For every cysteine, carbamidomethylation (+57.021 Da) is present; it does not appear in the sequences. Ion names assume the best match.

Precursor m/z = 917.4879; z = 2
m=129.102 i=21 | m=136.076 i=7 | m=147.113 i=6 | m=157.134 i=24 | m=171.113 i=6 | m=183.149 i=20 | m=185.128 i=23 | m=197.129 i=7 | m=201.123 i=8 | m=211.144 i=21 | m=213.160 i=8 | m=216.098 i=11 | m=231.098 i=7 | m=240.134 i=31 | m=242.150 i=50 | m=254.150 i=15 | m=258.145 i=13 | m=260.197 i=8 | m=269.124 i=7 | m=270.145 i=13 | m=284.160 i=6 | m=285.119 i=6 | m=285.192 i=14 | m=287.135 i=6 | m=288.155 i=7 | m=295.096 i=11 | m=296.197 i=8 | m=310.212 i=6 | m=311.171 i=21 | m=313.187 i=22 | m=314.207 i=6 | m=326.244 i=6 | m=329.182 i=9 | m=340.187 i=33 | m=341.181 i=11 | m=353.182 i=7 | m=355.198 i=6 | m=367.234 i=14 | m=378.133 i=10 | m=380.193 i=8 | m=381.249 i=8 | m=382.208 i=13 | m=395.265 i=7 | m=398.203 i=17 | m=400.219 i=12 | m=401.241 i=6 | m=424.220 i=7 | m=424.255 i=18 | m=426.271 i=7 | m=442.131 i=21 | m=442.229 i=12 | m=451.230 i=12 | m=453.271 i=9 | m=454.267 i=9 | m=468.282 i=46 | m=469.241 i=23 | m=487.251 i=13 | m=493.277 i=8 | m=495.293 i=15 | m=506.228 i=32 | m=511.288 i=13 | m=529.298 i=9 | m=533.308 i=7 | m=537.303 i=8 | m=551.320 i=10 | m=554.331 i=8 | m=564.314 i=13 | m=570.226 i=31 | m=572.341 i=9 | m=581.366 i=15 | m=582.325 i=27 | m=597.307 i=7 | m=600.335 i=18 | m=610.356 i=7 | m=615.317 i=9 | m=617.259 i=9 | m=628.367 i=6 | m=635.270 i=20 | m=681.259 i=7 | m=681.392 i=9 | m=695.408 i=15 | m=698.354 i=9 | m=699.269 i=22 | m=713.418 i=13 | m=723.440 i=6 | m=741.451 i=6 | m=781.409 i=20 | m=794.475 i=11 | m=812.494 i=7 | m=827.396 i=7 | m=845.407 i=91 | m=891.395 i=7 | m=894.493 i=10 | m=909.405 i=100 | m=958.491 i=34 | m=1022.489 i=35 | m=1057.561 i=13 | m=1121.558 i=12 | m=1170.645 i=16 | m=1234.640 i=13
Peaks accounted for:
y2 +M[Oxidation]E 295.096
y3 +M[Oxidation] 442.131
y4 +K 570.226
y5 +E 699.269
y7 +PI 909.405
y8 +L 1022.489
y9 +V 1121.558
y10 +L 1234.640
b2 +AL 185.128
b3 +G 242.150
b4 +A 313.187
b5 +S 400.219
b6 +S 487.251
b7 +I 600.335
b8 +L 713.418
b9 +V 812.494
y2-CH4SO 231.098
y3-CH4SO 378.133
y4-CH4SO 506.228
y5-CH4SO 635.270
y5-H2O 681.259
y7-CH4SO 845.407
y7-H2O 891.395
y8-CH4SO 958.491
y9-CH4SO 1057.561
y10-CH4SO 1170.645
b5-H2O 382.208
b6-H2O 469.241
b7-H2O 582.325
b8-H2O 695.408
b9-H2O 794.475
a2 157.134
a4 285.192
a7 572.341
internal-GAS 216.098
internal-SSI-H2O 270.145
internal-SSI 288.155
internal-SIL-H2O 296.197
internal-VLP 310.212
internal-SIL 314.207
internal-ILV 326.244
internal-LGAS 329.182
internal-PIE 340.187
internal-SSIL 401.241
internal-LPIE 453.271
internal-PIEK 468.282
internal-PIEKM[Oxidation] 615.317
Call: ALGASSILVLPIEKM[Oxidation]M[Oxidation]E
Certainty: 99%
Theoretical neutral mass: 1832.9628 Da; Mass error: -0.8 ppm; Share of listed intensity explained: 63%; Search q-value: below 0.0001; Source protein: ATP phosphoribosyltransferase (hisG, B6EJ87); Residues: 282-298; Order not shown by the fragments: A1-L2, P11-I12, M16-E17

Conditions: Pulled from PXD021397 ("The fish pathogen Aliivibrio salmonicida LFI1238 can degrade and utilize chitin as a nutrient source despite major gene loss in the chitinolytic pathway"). The sample was taken from Aliivibrio salmonicida LFI1238. Proteins were cut into peptides with trypsin. For these measurements the instrument was Q Exactive and fragmentation was done by HCD.